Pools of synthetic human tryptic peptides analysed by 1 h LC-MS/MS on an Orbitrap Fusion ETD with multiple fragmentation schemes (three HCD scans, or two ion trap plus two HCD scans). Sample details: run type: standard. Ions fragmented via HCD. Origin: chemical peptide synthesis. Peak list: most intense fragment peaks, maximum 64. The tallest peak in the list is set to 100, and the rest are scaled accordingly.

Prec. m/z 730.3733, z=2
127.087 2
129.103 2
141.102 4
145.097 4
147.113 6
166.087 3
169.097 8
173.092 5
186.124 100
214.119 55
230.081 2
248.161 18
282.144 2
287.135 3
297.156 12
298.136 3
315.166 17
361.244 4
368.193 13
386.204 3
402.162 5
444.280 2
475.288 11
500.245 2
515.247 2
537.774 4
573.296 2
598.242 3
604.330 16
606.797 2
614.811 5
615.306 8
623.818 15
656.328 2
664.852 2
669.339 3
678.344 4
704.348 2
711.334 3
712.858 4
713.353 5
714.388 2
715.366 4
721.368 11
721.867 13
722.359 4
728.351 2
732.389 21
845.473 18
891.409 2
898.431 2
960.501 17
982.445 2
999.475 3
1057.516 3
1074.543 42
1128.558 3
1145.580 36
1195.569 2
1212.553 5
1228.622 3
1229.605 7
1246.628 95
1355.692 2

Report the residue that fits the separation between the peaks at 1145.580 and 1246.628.
The step is 101.048; threonine (T) has residue mass 101.048 and matches it.

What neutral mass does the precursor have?
1458.732 Da, found by subtracting 1.00728 from the m/z and multiplying the difference by 2.

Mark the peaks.
147.113 y1 +K, 248.161 y2 +T, 361.244 y3 +I, 475.288 y4 +N, 604.330 y5 +E, 732.389 y6 +Q, 845.473 y7 +L, 960.501 y8 +D, 1074.543 y9 +N, 537.774 y9 2+, 1145.580 y10 +A, 573.296 y10 2+, 1246.628 y11 +T, 623.818 y11 2+, 214.119 b2 +NV, 315.166 b3 +T, 386.204 b4 +A, 500.245 b5 +N, 728.351 b7 +DL, 129.103 y1-H2O, 715.366 y6-NH3, 1057.516 y9-NH3, 1128.558 y10-NH3, 1228.622 y11-H2O, 1229.605 y11-NH3, 614.811 y11-H2O 2+, 615.306 y11-NH3 2+, 297.156 b3-H2O, 368.193 b4-H2O, 598.242 b6-NH3, 711.334 b7-NH3, 1195.569 b11-NH3, 186.124 a2, 721.368 precursor-H2O 2+, 145.097 internal TA-CO, 173.092 internal TA, 287.135 internal TAN, 402.162 internal TAND, 721.867 precursor-H2O 2+ 13C

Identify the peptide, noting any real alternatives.
NVTANDLQENITK, 99%

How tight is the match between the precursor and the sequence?
Expected m/z 730.3730; deviation +0.4 ppm.

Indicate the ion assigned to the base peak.
The annotation at m/z 186.124 is a2, which stands for the first 2 residues (NV), charge 1+, minus CO.

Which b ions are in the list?
b2, b3, b4, b5 and b7.